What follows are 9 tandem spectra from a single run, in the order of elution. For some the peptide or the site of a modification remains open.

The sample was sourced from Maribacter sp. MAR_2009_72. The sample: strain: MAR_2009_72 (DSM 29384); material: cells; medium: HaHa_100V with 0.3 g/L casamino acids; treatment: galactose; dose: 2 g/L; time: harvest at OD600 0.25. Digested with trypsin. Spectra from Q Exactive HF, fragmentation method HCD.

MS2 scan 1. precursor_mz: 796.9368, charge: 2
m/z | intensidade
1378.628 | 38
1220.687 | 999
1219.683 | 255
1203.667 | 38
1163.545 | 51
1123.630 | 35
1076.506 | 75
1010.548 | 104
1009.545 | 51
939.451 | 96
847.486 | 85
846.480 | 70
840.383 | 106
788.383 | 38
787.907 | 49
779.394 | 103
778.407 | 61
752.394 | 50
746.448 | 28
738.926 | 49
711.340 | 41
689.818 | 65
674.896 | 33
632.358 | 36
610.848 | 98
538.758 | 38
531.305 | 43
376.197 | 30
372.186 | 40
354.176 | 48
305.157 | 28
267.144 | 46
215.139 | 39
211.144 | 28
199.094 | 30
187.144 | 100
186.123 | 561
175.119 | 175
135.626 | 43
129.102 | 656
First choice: DAGKPLYTITPMKR via the M+2 peak
Estimated confidence: good, 90%
Annotation: y1 = 175.119; y4 = 531.305; y5 = 632.358; y7 = 846.480; y8 = 1009.545; y10 = 1219.683; b4 = 372.186; b4-H2O = 354.176; y7 iso1 = 847.486; y8 iso1 = 1010.548; y10 iso1 = 1220.687

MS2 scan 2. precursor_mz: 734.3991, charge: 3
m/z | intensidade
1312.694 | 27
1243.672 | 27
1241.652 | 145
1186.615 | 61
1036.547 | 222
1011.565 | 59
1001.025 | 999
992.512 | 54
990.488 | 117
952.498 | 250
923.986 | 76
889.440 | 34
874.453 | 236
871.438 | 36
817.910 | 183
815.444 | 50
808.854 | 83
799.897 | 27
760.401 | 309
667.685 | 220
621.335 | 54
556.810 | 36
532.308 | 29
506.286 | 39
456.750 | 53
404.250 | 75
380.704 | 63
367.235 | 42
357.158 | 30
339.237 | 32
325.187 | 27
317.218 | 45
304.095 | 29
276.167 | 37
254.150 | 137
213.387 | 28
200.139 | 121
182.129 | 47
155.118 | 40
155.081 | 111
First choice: KAPGVIYREPVTEPMQSGIK via the M+1 peak
Estimated confidence: firm, 99%
Annotation: y3 = 317.218; y4 = 404.250; y5 = 532.308; y7 = 760.401; y7++ = 380.704; y8 = 889.440; y9 = 990.488; y11 = 1186.615; y14++ = 817.910; y15++ = 874.453; y16++ = 923.986; y17++ = 952.498; y18++ = 1001.025; y18+++ = 667.685; y19++ = 1036.547; b2 = 200.139; y8-H2O = 871.438; y18-NH3++ = 992.512; b2-H2O = 182.129; PG internal = 155.081; PGV internal = 254.150; APGV internal = 325.187; PMQ internal = 357.158; PGVI internal = 367.235

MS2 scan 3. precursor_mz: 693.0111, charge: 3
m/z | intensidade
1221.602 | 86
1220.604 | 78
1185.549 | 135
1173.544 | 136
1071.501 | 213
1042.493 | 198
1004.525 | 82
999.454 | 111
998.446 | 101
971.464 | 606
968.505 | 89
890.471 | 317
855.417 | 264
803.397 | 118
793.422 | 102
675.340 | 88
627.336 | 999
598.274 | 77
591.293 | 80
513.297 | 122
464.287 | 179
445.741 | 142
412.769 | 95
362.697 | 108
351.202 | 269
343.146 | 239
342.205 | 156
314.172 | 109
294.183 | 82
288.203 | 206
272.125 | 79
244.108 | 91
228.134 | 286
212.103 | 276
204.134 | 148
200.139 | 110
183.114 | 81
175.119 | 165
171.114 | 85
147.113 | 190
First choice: RGWLNPMTDNPTAQQAFK via the M+2 peak
Estimated confidence: firm, 99%
Annotation: y1 = 147.113; y2 = 294.183; y3++ = 183.114; y7 = 793.422; y8 = 890.471; y8++ = 445.741; y9 = 1004.525; y11 = 1220.604; b4 = 513.297; b5 = 627.336; b5++ = 314.172; b6++ = 362.697; b7 = 855.417; b9 = 1071.501; b10 = 1185.549; y6-NH3 = 675.340; LN-CO internal = 200.139; NP internal = 212.103; LN internal = 228.134; GW internal = 244.108; NPM internal = 343.146; y11 iso1 = 1221.602

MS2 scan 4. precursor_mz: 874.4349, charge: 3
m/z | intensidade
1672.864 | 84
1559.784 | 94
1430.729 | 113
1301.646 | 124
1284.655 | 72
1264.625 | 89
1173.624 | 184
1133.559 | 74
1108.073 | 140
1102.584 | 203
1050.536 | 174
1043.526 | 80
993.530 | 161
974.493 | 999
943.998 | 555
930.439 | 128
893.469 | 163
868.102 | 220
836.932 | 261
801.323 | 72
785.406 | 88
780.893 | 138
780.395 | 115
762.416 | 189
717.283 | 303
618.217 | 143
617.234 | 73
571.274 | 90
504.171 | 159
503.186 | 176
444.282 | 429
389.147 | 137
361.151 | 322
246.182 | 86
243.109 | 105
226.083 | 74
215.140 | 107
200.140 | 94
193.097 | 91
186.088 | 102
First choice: QGGYDNVTIIEEQAKPDGNFPTVK via the M+1 peak
Estimated confidence: firm, 99%
Annotation: y2 = 246.182; y4 = 444.282; y7 = 762.416; y9 = 974.493; y10 = 1102.584; y11 = 1173.624; y13 = 1430.729; y14 = 1559.784; y14++ = 780.395; y15 = 1672.864; y15++ = 836.932; y16++ = 893.469; y17++ = 943.998; y18++ = 993.530; y19++ = 1050.536; y20++ = 1108.073; b2 = 186.088; b3 = 243.109; y12-NH3 = 1284.655; b3-NH3 = 226.083; b4-NH3 = 389.147; b5-H2O = 503.186; b5-NH3 = 504.171; b6-H2O = 617.234; b6-NH3 = 618.217; b7-NH3 = 717.283; b9-H2O = 930.439; b10-H2O = 1043.526; precursor-H2O+++ = 868.102; AK internal = 200.140; TI internal = 215.140; y14++ iso1 = 780.893

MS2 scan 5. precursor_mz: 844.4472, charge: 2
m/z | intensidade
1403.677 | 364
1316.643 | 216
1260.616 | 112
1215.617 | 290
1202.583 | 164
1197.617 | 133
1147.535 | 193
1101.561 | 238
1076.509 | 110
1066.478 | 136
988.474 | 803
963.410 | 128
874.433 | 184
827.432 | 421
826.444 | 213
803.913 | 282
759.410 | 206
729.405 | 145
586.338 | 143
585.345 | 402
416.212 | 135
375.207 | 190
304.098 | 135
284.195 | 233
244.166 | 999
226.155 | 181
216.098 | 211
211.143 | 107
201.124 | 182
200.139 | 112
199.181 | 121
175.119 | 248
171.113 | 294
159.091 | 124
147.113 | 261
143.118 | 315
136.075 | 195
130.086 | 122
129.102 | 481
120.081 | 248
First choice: GIISTNINDSSPLMPK via the M+1 peak
Estimated confidence: firm, 99%
Annotation: y1 = 147.113; y2 = 244.166; y3 = 375.207; y5 = 585.345; y7 = 759.410; y8 = 874.433; y9 = 988.474; y10 = 1101.561; y11 = 1215.617; y12 = 1316.643; y13 = 1403.677; b2 = 171.113; b3 = 284.195; y1-H2O = 129.102; y1-NH3 = 130.086; y2-H2O = 226.155; a2 = 143.118; IS internal = 201.124; PL internal = 211.143; TN internal = 216.098; ISTN internal = 416.212

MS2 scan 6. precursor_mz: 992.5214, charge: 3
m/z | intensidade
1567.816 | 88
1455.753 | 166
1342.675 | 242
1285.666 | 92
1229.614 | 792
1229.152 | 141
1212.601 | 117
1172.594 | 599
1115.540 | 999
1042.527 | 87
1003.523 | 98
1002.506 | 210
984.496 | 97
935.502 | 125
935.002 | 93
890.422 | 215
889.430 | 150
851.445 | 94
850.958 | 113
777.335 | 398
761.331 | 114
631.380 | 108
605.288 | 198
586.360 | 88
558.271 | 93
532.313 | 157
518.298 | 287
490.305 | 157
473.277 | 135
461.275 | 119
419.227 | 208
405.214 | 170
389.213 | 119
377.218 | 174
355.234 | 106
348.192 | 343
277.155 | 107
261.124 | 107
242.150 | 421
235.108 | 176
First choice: AVAYLLPYIEEEKLLNPQIGDTDNAGK via the M+1 peak
Estimated confidence: good, 90%
Annotation: y4 = 389.213; y6 = 605.288; y8 = 777.335; y9 = 890.422; y11 = 1115.540; y11++ = 558.271; y13 = 1342.675; y14 = 1455.753; y19++ = 1042.527; y21++ = 1172.594; y22++ = 1229.152; y23++ = 1285.666; b3 = 242.150; b4 = 405.214; b5 = 518.298; b6 = 631.380; a4 = 377.218; a5 = 490.305; AY internal = 235.108; PY internal = 261.124; YL internal = 277.155; AYL internal = 348.192; AYLL internal = 461.275; PYIEEE internal = 761.331

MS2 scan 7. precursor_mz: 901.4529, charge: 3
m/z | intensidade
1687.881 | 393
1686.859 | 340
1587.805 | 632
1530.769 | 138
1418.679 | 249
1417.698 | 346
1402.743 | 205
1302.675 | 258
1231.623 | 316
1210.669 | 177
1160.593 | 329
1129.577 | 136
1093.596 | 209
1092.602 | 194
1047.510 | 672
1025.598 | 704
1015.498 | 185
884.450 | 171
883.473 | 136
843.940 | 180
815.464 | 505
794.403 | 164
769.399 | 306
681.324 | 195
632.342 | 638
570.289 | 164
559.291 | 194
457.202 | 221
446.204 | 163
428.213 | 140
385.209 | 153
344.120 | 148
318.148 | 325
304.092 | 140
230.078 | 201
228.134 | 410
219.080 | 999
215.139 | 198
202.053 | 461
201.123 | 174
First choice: AM[Oxidation]VQLNDNIVGLDAAIFMHPTTWK via the M+1 peak
Estimated confidence: fair, 80%
Other contenders: AM[Oxidation]VQLNDN[Deamidated]IVGLDAAIFMHPTTWK (speculative, 15%)
The 1 Da shift has two readings: isotope or deamidation.
Annotation (top candidate): y5 = 632.342; y6 = 769.399; y6++ = 385.209; y8 = 1047.510; y9 = 1160.593; y10 = 1231.623; y11 = 1302.675; y12 = 1417.698; y13 = 1530.769; y14 = 1587.805; y14++ = 794.403; y15 = 1686.859; y15++ = 843.940; b2 = 219.080; b3 = 318.148; b4 = 446.204; b5 = 559.291; b9 = 1015.498; VQ internal = 228.134; ND internal = 230.078; NDN internal = 344.120; LNDN internal = 457.202

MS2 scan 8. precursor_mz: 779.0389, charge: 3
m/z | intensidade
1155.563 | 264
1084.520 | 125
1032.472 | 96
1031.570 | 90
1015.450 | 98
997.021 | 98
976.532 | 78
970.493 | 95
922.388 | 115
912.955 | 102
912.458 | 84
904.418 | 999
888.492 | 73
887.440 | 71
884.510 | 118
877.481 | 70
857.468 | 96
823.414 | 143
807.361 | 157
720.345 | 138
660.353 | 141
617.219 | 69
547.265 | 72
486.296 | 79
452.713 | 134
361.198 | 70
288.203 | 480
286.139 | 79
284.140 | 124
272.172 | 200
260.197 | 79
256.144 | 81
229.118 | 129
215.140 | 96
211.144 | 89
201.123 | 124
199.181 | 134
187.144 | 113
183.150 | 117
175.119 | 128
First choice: VYFHLYFNAFQPGSEMDIR via the M+1 peak
Estimated confidence: firm, 99%
Annotation: y1 = 175.119; y2 = 288.203; y7 = 807.361; y8 = 904.418; y8++ = 452.713; y9 = 1032.472; b4 = 547.265; b5 = 660.353; b6 = 823.414; b7 = 970.493; b8 = 1084.520; b9 = 1155.563; y9-NH3 = 1015.450; DI-CO internal = 201.123; DI internal = 229.118; PGSEMD internal = 617.219

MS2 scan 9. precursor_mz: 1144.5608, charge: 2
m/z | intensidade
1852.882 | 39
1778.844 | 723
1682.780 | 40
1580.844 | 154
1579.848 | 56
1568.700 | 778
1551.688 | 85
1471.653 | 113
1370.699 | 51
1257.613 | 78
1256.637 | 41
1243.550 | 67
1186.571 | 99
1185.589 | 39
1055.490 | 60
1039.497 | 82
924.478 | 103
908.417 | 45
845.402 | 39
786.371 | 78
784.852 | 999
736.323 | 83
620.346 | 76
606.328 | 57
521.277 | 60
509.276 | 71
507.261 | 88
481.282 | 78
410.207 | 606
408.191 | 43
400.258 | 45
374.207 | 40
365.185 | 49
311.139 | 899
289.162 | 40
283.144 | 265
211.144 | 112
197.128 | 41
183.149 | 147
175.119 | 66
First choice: YFVVPIPPMGMFTFNQENR via the M+1 peak
Estimated confidence: firm, 99%
Annotation: y1 = 175.119; y2 = 289.162; y7 = 908.417; y8 = 1055.490; y10 = 1243.550; y12 = 1471.653; y12++ = 736.323; y13 = 1568.700; y13++ = 784.852; y15 = 1778.844; b2 = 311.139; b3 = 410.207; b4 = 509.276; b5 = 606.328; b16-NH3 = 1852.882; a2 = 283.144; a4 = 481.282; PI-CO internal = 183.149; VP internal = 197.128; PI internal = 211.144